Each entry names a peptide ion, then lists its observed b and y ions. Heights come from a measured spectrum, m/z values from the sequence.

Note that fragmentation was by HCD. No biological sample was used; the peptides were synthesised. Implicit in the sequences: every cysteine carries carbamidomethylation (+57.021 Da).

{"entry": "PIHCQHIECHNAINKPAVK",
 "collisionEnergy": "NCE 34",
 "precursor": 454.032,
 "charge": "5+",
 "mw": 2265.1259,
 "moz": [147.113, 207.639, 211.144, 246.181, 317.218, 328.708, 348.203, 385.250, 387.179, 414.271, 420.769, 438.194, 443.721, 476.208, 477.790, 499.887, 508.234, 508.243, 542.366, 544.288, 575.596, 588.258, 618.295, 626.335, 636.292, 640.317, 656.409, 656.787, 690.856, 713.809, 747.398, 749.327, 769.493, 773.351, 805.869, 840.530],
 "RelativeIntensity": [43, 43, 14, 34, 28, 5, 9, 5, 21, 100, 3, 8, 4, 56, 3, 26, 10, 10, 7, 6, 3, 6, 3, 4, 3, 5, 26, 11, 5, 17, 3, 17, 6, 7, 3, 6],
 "label": ["y1", "y4(2+)", "b2", "y2", "y3", "y6(2+)", "b3", "y7(2+)", "b6(2+)", "y4", "y8(2+)", "b10(3+)", "b7(2+)", "b11(3+)", "y9(2+)", "b12(3+)", "b4", "b8(2+)", "y5", "y14(3+)", "b14(3+)", "b9(2+)", "b15(3+)", "y11(2+)", "b5", "y16(3+)", "y6", "b10(2+)", "y12(2+)", "b11(2+)", "y13(2+)", "b12(2+)", "y7", "b6", "b13(2+)", "y8"]}

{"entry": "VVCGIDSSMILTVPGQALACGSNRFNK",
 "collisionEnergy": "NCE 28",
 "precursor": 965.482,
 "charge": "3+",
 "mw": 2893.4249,
 "moz": [147.113, 199.144, 359.175, 416.196, 529.280, 583.790, 644.307, 711.849, 760.375, 809.910, 822.422, 860.433, 916.975, 973.517, 982.452, 1039.038, 1053.489, 1062.496, 1082.554, 1126.070, 1166.573, 1183.583, 1237.611, 1240.125, 1268.636, 1348.651, 1519.743],
 "RelativeIntensity": [6, 16, 25, 23, 10, 4, 6, 4, 100, 18, 5, 46, 62, 32, 9, 24, 7, 13, 23, 28, 7, 55, 9, 9, 25, 24, 59],
 "label": ["y1", "b2", "b3", "b4", "b5", "y10(2+)", "b6", "y13(2+)", "y14(2+)", "y15(2+)", "y7", "y16(2+)", "y17(2+)", "y18(2+)", "y8", "y19(2+)", "y9", "b10", "y20(2+)", "y21(2+)", "y10", "y22(2+)", "y11", "y23(2+)", "y24(2+)", "y25(2+)", "y14"]}

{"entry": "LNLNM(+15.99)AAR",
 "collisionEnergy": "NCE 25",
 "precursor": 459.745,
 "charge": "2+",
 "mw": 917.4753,
 "moz": [175.119, 228.134, 246.156, 289.639, 317.193, 341.218, 346.181, 403.203, 455.261, 464.229, 578.271, 602.297, 673.334, 691.356, 744.371, 805.398],
 "RelativeIntensity": [10, 90, 9, 3, 15, 9, 18, 20, 2, 23, 71, 2, 2, 100, 1, 38],
 "label": ["y1", "b2", "y2", "y5(2+)", "y3", "b3", "y6(2+)", "y7(2+)", "b4", "y4", "y5", "b5", "b6", "y6", "b7", "y7"]}

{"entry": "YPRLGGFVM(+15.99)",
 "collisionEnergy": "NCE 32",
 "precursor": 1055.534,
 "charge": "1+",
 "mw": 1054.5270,
 "moz": [166.053, 261.123, 265.122, 417.224, 469.212, 530.309, 587.330, 639.317, 644.352, 791.420, 795.418, 890.488, 892.471],
 "RelativeIntensity": [38, 9, 7, 45, 47, 12, 11, 7, 11, 30, 9, 100, 5],
 "label": ["y1", "b2", "y2", "b3", "y4", "b4", "b5", "y6", "b6", "b7", "y7", "b8", "y8"]}